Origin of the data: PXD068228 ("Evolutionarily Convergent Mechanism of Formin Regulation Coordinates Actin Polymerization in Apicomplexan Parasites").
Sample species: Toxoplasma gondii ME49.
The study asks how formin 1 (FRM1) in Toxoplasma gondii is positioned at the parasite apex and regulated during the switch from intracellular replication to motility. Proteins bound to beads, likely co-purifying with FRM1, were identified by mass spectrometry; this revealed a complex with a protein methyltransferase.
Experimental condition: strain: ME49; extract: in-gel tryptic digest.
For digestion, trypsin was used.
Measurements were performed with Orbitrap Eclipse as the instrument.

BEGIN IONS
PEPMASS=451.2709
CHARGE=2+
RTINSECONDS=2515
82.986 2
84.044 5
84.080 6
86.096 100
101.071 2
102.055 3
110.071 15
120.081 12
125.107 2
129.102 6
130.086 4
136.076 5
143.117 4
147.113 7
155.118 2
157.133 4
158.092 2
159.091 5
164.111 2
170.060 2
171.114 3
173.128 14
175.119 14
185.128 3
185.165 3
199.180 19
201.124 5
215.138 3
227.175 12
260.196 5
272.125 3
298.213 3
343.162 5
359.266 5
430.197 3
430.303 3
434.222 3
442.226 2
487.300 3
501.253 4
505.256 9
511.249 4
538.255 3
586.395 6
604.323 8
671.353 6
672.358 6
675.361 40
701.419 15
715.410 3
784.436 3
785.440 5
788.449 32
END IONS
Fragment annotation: y1 175.119, y3 434.222, y4 505.256, y5 604.323, y6 675.361, y7 788.449, b2 227.175, b3 298.213, y1-NH3 158.092, a2 199.180, internal AV-CO 143.117, internal LA-CO 157.133, internal AV 171.114, internal LA 185.128, imm. Q-NH3 84.044, imm. L/I 86.096, imm. Q 101.071
Best hit: LLAVAMQR (probable, 90%)
Modifications: none | Elemental formula: C39H72N12O10S | Error: +6.4 ppm | Intensity explained: 59% | Cleavages seen: 6 of 7 | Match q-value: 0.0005 | From protein: Uncharacterized protein (TGME49_274160, S8F5F5) | Neutral mass: 900.527 Da | Order taken from the database: M6-Q7